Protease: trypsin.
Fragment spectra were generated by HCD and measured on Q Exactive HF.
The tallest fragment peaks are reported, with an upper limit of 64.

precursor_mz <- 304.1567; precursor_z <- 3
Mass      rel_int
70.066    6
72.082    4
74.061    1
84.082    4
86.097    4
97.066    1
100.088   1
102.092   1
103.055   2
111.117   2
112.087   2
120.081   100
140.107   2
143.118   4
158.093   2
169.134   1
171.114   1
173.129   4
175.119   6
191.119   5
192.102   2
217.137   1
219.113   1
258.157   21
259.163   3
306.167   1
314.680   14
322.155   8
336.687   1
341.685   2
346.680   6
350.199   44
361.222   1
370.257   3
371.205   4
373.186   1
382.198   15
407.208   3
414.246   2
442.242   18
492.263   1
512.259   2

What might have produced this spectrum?
FAVRDM(+15.99)R
Confidence: 0.90

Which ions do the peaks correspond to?
imm(V) 72.082 | imm(R-NH3) 112.087 | imm(F) 120.081 | AV-CO internal 143.118 | y1-NH3+ 158.093 | AV internal 171.114 | y1+ 175.119 | a2+ 191.119 | b2+ 219.113 | y2-CH4SO+ 258.157 | y5-CH4SO++ 314.680 | y2+ 322.155 | y5++ 346.680 | y6-CH4SO++ 350.199 | VRD internal 371.205 | y3-CH4SO+ 373.186 | y6++ 382.198 | AVRD internal 442.242

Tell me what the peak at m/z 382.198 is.
Assignment for m/z 382.198: y6++, i.e. the last 6 residues (AVRDMR), charge 2+.

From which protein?
Elongation factor 1-alpha 1 (EEF1A1, P68104), residues 424 to 430 (shared; other genes: 2).

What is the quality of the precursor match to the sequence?
The m/z calculates to 304.1570, so the error is -0.9 ppm.

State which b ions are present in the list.
b2.